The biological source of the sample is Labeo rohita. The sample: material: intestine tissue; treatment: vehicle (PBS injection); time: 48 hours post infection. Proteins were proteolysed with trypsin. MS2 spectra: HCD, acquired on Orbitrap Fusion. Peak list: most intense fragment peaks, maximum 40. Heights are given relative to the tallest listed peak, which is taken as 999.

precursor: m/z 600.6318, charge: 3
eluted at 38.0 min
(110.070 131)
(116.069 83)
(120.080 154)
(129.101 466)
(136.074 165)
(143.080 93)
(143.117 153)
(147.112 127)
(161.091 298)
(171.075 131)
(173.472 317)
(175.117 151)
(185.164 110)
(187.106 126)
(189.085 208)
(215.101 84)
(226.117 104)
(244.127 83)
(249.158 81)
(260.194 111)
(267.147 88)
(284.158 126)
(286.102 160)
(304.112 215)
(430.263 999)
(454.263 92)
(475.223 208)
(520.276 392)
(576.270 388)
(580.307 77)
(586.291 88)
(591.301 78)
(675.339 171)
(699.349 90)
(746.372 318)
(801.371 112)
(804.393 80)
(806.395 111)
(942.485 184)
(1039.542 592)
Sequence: TSDVDDKPPVAVTGQDR
Probability correct: 99%
Alternatives: -
Calculated mass: 1798.8697 Da
Precursor mass error: +2.1 ppm
Source protein: Kunitz-type protease inhibitor 1 (H4Q32_010676, A0ABQ8LUV4)
Residues: 126-142
Protein's organism: Labeo rohita
Order not shown by the fragments: T1-S2, D5-K7, P9-V10, G14-D16
Peak labels: y1 +R at 175.117, y4 +GQD at 475.223, y5 +T at 576.270, y6 +V at 675.339, y7 +A at 746.372, y9 +PV at 942.485, y10 +P at 1039.542, y10^2 at 520.276, y13^2 +DDK at 699.349, y15^2 +DV at 806.395, b2 +TS at 189.085, b3 +D at 304.112, b2-H2O at 171.075, b3-H2O at 286.102, a2 at 161.091, int(DV-CO) at 187.106, int(DV) at 215.101, int(DK) at 244.127